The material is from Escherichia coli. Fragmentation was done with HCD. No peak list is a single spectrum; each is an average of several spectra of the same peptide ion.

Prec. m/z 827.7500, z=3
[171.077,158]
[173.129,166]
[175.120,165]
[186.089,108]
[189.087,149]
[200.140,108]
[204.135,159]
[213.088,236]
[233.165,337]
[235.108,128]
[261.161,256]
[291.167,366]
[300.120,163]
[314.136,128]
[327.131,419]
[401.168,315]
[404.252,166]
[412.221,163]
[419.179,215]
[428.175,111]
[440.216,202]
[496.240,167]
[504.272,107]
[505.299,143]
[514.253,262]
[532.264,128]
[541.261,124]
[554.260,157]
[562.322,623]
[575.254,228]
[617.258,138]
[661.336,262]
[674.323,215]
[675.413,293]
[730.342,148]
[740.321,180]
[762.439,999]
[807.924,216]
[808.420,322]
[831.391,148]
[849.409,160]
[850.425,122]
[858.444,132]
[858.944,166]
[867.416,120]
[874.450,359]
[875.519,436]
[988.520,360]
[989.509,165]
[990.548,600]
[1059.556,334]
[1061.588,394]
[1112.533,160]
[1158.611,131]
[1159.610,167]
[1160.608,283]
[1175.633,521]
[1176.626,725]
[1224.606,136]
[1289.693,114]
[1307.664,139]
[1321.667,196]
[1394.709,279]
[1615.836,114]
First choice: STETLSFTPDNINADISLGTLSGK
Posterior probability: 0.80
Close rivals: STETISFTPDNINADISLGTLSGK [0.20]
Identified fragments, taking the likeliest candidate: 204.135 y2, 291.167 y3, 404.252 y4, 505.299 y5, 562.322 y6, 675.413 y7, 762.439 y8, 875.519 y9, 990.548 y10, 1061.588 y11, 1175.633 y12, 807.924 y16^2+, 858.444 y17^2+, 189.087 b2, 419.179 b4, 532.264 b5, 867.416 b8, 1158.611 y12-NH3, 171.077 b2-H2O, 300.120 b3-H2O, 401.168 b4-H2O, 514.253 b5-H2O, 849.409 b8-H2O, 504.272 a5, 186.089 int. NA, 213.088 int. PD, 235.108 int. SF, 314.136 int. TPD, 327.131 int. PDN, 428.175 int. TPDN, 440.216 int. PDNI, 554.260 int. PDNIN, 808.420 y16^2+ isotope, 850.425 b8-H2O isotope, 858.944 y17^2+ isotope, 1159.610 y12-NH3 isotope, 1176.626 y12 isotope